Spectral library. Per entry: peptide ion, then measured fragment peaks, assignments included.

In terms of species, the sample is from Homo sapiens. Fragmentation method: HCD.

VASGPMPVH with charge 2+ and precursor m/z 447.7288
110.072[19.9] [immonium H]
143.118[60.3] [a2]
153.102[3.6] [b2-18]
155.081[6.6] [internal GP]
156.077[69.4] [y1]
159.077[5.5] [internal AS]
169.134[6.8] [internal PV-28]
171.113[46.6] [b2]
197.129[3.4] [internal PV]
201.106[8.2] [internal PM-28]
224.102[5.9] [internal SGP-18]
229.101[10.3] [internal PM]
242.114[11.8] [internal SGP]
255.146[7.5] [y2]
258.146[3.6] [b3]
265.129[4.5]
290.650[33.3] [y5^2]
297.157[11.0] [b4-18]
319.161[9.6] [y6^2]
334.187[4.2] [y3-18]
352.198[100.0] [y3]
353.670[5.5] [y7-18^2]
359.028[4.5]
360.030[4.8]
361.027[19.9]
373.155[3.8] [internal SGPM]
389.190[5.2] [y8-18^2]
425.221[6.5] [internal PMPV]
470.206[4.4]
483.239[13.5] [y4]
541.277[5.5]
569.272[8.6]
580.292[23.8] [y5]
637.313[22.3] [y6]
640.327[4.7]
706.335[5.7] [y7-18]
724.345[63.5] [y7]
734.323[3.4]
777.372[5.4] [y8-18]
795.382[19.5] [y8]
Estimated probability: 99%

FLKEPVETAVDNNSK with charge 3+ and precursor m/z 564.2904
115.086[9.4]
120.080[85.4] [immonium F]
129.102[54.4] [y1-18]
143.117[11.5]
145.097[16.2] [internal TA-28]
147.112[11.5] [y1]
169.133[21.4] [internal PV-28]
173.091[14.9] [internal TA]
197.128[10.9] [internal PV]
213.085[8.8]
226.117[20.3]
233.164[75.1] [a2]
234.143[22.9] [y2]
240.133[12.4] [internal KE-18]
258.142[9.2] [internal KE]
261.158[18.1] [b2]
308.179[11.5] [b5^2]
326.168[13.7] [internal EPV]
337.186[9.2]
343.714[25.7]
348.186[13.5] [y3]
445.200[12.1] [y4-17]
454.263[13.1] [internal KEPV]
455.750[10.2]
462.228[49.6] [y4]
463.751[9.6] [b8-18^2]
464.264[56.9]
518.294[30.9] [b4]
560.229[10.4] [y5-17]
577.255[100.0] [y5]
583.303[13.2]
615.347[16.3] [b5]
666.350[9.5]
672.270[9.3]
676.323[97.9] [y6]
696.404[11.2] [b6-18]
702.413[32.1]
714.414[17.2] [b6]
747.359[36.7] [y7]
848.407[21.6] [y8]
Estimated probability: 99%

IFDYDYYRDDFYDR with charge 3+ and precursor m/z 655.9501
136.076[100.0] [immonium Y]
137.117[38.5]
155.071[14.1]
155.083[13.4]
155.128[14.1]
159.093[23.8]
165.103[10.7]
173.129[13.7]
175.120[85.2] [y1]
183.150[15.0]
185.128[11.2]
201.124[12.6]
216.099[12.4]
226.119[29.7]
233.165[42.7] [a2]
251.105[43.7] [internal DY-28]
251.152[9.7]
252.179[29.1]
263.103[13.2] [internal FD]
276.135[9.9]
279.098[11.3] [internal DY]
280.168[9.4]
285.136[9.0]
600.284[51.3] [y4]
666.334[9.3]
686.405[11.4]
687.423[36.0]
713.293[10.5]
714.299[21.1] [y10^2]
715.305[22.7] [y5]
795.830[52.4] [y11^2]
830.344[21.6] [y6]
853.342[79.0] [y12^2]
926.877[46.7] [y13^2]
991.379[11.3]
1106.409[27.3]
1132.471[13.4] [y8-17]
1138.463[13.0]
1253.489[29.8]
1416.533[10.9]
Estimated probability: 99%